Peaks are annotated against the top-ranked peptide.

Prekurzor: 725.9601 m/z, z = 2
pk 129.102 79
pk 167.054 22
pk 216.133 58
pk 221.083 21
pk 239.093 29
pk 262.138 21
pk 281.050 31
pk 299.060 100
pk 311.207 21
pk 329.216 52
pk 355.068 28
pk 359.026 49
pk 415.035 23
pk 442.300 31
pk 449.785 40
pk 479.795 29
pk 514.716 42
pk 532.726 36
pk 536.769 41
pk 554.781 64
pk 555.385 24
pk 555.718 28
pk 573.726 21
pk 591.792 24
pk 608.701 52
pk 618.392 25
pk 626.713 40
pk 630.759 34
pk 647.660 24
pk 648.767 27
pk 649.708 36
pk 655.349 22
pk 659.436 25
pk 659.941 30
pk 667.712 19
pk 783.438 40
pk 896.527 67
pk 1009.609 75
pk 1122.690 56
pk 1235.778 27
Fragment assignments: 262.14 y2, 655.35 y6, 783.44 y7, 896.53 y8, 1009.61 y9, 1122.69 y10, 1235.78 y11, 618.39 y11^2, 216.13 b2, 329.22 b3, 442.30 b4, 555.39 b5, 659.44 b12^2, 311.21 b3-18, 659.94 b12^2 13C
Peptide candidates:
1. SKIIIIKKGHAKD	0.99
Mods: none; Elemental formula: C66H119N19O17; Theoretical neutral mass: 1449.9031 Da; Share of listed intensity explained: 38%; Protein: Insulin-like growth factor-binding protein 3 (IGFBP3, P17936); Location: 170-182; Residues whose order the peaks leave open: S1-K2, K8-A11

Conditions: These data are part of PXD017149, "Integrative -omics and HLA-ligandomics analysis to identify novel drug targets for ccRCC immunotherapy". This one is from Homo sapiens. The sample: material: tumor tissue; clinical group: clear cell renal cell carcinoma; extract: HLA class II peptides (Tü39 and L243 immunoprecipitation). The peptides under study were measured in the absence of a protease digestion step. MS instrument: LTQ Orbitrap | fragmentation: HCD.